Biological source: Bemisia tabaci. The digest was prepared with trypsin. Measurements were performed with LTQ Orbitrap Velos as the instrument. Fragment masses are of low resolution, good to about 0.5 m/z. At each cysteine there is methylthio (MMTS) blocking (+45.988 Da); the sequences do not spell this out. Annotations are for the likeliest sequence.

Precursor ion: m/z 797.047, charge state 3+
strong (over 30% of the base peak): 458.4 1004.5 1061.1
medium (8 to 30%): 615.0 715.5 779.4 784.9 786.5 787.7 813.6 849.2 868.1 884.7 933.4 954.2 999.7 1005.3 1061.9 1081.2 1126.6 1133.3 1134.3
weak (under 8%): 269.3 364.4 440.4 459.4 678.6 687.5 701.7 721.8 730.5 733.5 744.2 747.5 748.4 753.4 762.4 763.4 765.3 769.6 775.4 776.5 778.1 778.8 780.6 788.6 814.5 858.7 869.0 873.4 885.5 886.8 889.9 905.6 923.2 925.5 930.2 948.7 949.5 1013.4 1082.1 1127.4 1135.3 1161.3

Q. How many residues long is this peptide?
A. Residues: 19.

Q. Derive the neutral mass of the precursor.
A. (m/z − 1.00728) × 3 = 2388.119 Da.

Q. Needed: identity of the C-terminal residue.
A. Arginine [R].

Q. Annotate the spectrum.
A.
  873.4 y6
  615.0 y9 2+ +PEE
  786.5 y12 2+ +TLE
  868.1 y13 2+ +Y
  925.5 y14 2+ +D
  954.2 y15 2+ +G
  1004.5 y16 2+ +T
  1061.1 y17 2+ +I
  1126.6 y18 2+ +M

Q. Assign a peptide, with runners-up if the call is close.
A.
- HMITGDYTLEPEEIRENWR 99%